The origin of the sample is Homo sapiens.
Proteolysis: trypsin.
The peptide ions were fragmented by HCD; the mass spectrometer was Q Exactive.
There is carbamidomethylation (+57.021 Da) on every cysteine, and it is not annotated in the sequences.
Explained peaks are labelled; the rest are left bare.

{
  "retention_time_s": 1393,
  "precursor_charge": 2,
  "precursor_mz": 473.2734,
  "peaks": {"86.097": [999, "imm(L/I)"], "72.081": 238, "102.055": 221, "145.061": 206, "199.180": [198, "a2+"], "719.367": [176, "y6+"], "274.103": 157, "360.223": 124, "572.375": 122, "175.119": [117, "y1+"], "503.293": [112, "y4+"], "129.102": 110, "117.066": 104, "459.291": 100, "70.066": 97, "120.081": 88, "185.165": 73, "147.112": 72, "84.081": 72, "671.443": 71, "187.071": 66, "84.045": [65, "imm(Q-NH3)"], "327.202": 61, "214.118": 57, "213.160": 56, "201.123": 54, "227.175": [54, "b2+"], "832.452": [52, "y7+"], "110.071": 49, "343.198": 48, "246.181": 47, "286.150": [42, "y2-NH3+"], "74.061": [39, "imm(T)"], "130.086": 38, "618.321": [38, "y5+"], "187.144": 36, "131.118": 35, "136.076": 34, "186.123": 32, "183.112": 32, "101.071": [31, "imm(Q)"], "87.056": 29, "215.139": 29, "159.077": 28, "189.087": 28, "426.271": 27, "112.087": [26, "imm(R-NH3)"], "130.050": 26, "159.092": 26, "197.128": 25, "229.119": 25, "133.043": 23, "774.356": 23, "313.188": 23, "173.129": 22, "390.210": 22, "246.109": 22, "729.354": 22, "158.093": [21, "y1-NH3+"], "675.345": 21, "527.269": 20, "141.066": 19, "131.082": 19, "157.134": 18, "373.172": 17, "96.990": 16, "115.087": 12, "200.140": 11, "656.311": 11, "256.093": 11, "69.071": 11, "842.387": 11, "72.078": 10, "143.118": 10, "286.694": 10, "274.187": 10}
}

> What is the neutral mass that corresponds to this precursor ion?
Multiplying (m/z − 1.00728) by 2 gives a neutral mass of 944.532 Da.

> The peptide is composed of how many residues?
Number of residues: 8.

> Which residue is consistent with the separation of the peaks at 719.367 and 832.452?
The spacing comes out at 113.085. That corresponds to leucine or isoleucine (L/I), residue mass 113.084.

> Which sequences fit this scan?
ILTDSIQR
Confidence: 90%
Probable second peptide in the scan: SGEVLVNVK, charge 2, m/z 472.77; its peaks: b2+ = 145.06; y1+ = 147.11; y2+ = 246.18; b3+ = 274.10; y3+ = 360.22; b4+ = 373.17; y4+ = 459.29; y5+ = 572.38; y6+ = 671.44